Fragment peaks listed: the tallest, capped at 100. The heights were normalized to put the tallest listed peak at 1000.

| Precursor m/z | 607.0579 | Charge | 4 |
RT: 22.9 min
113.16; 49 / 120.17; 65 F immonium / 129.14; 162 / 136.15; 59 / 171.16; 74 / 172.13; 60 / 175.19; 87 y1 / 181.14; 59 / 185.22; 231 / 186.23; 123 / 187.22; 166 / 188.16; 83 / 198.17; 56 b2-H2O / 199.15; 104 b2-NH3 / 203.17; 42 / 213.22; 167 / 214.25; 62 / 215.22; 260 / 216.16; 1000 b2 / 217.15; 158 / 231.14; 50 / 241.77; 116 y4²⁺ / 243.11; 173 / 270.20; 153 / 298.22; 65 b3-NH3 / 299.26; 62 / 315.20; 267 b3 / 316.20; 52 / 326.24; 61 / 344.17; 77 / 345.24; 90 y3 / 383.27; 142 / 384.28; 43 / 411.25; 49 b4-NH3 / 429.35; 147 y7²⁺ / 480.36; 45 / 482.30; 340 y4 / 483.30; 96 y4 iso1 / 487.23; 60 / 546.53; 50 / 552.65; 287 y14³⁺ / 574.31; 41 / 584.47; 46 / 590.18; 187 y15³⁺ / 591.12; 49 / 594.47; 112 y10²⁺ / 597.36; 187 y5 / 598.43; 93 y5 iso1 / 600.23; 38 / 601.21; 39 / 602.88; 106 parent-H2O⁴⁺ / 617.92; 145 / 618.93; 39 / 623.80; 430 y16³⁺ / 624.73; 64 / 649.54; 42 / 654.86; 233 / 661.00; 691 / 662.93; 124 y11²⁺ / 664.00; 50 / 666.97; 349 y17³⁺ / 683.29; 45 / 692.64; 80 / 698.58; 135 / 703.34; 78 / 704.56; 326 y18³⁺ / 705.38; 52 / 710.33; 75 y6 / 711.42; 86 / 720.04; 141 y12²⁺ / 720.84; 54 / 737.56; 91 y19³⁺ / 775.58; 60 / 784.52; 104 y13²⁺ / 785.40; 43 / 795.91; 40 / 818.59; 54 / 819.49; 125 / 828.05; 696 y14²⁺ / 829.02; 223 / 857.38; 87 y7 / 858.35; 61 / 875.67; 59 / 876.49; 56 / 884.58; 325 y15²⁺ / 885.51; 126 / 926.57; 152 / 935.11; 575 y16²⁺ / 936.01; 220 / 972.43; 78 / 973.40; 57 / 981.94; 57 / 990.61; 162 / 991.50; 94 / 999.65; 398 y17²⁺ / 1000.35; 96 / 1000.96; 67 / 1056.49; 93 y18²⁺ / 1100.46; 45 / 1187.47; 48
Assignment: TNVLETLSENHSKDFLDHAVR
Probability correct: 0.99
Molecular formula: C104H165N31O36 | Precursor error: -0.4 ppm | Bond coverage: 16 of 20 | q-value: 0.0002 | Protein's organism: Drosophila melanogaster | Observed mass: 2424.202 Da

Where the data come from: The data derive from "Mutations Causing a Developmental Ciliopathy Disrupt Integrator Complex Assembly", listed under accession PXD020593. Species listed for the study: Drosophila melanogaster and Homo sapiens. Proteins were proteolysed with trypsin. Tandem mass spectra were obtained on Orbitrap Fusion. Fragment tolerance: 0.5 m/z.